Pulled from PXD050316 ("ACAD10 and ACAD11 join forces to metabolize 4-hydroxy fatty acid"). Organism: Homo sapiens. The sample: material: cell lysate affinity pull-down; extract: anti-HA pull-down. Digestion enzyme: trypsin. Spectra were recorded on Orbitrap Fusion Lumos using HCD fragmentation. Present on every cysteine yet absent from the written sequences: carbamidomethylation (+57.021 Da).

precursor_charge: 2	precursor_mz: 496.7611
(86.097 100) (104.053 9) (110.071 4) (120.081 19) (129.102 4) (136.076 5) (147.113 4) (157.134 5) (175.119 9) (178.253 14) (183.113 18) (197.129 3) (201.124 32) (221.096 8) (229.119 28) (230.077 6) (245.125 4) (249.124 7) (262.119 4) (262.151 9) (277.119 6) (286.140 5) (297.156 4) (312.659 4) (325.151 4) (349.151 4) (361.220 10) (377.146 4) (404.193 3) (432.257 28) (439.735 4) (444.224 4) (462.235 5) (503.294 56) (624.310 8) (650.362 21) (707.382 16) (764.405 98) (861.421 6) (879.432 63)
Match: LDGGFAAVSR 99%
Theoretical neutral mass: 991.5087 Da; Error: -1.1 ppm; Share of listed intensity explained: 81%; Bonds covered: 9 of 9; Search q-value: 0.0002; Protein match: Ribosome assembly protein METTL17, mitochondrial (METTL17, Q9H7H0); Protein's organism: Homo sapiens; Observed mass: 991.508 Da; Residues the ladder does not order: none
Peak assignments: 86.097 -> imm(L/I), 120.081 -> imm(F), 175.119 -> y1, 201.124 -> a2, 229.119 -> b2, 230.077 -> int DGG, 245.125 -> y2-17, 262.119 -> int GGF, 262.151 -> y2, 286.140 -> b3, 325.151 -> b4-18, 361.220 -> y3, 377.146 -> int DGGF, 432.257 -> y4, 503.294 -> y5, 650.362 -> y6, 707.382 -> y7, 764.405 -> y8, 861.421 -> y9-18, 879.432 -> y9